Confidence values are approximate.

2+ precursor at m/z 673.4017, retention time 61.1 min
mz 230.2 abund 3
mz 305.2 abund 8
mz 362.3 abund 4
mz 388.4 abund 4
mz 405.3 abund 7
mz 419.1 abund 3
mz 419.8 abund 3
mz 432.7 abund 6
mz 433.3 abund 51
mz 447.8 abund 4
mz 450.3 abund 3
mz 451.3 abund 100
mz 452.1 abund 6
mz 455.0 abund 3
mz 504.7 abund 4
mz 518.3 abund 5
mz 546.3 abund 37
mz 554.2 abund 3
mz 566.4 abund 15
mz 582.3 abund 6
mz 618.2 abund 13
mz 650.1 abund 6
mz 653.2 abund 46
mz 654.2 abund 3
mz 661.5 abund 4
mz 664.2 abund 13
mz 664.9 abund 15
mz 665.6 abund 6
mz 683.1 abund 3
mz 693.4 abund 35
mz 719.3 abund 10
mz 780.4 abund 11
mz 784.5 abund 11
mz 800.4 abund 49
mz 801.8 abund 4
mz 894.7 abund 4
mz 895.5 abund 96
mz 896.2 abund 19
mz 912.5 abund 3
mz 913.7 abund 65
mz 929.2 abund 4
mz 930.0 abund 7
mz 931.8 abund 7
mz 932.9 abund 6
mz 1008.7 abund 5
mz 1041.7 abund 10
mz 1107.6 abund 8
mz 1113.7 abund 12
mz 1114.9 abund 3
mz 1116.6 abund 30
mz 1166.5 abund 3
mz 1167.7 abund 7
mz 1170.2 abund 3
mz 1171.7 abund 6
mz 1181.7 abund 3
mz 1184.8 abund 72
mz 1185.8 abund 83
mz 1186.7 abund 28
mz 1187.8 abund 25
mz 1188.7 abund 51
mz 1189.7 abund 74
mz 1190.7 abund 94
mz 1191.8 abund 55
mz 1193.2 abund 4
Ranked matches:
1. (+304.21)-FIAGSDK(+304.21) - moderate, 75%
Measured neutral mass: 1344.789 Da
Peaks accounted for:
433.3,y(1)-H2O
447.8,y(6) 2+
451.3,y(1)
566.4,y(2)
653.2,y(3)
654.2,y(3) M+1
664.2,p-H2O 2+
693.4,b(4)
780.4,b(5)
895.5,b(6)

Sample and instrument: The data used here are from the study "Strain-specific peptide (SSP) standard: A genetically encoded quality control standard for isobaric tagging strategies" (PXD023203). The sample analysed here came from Mus musculus. Experimental condition: material: liver; mixed channels: liver from 8 mouse strains (129S1/SvImJ, A/J, C57BL/6J, CAST/EiJ, NOD/ShiLtJ, NZO/HlLtJ, PWK/PhJ, WSB/EiJ). Digestion of the proteins employed trypsin. Precursors were fragmented using CID; instrument: Orbitrap Eclipse. Fragment masses are of low resolution, good to about 0.5 m/z.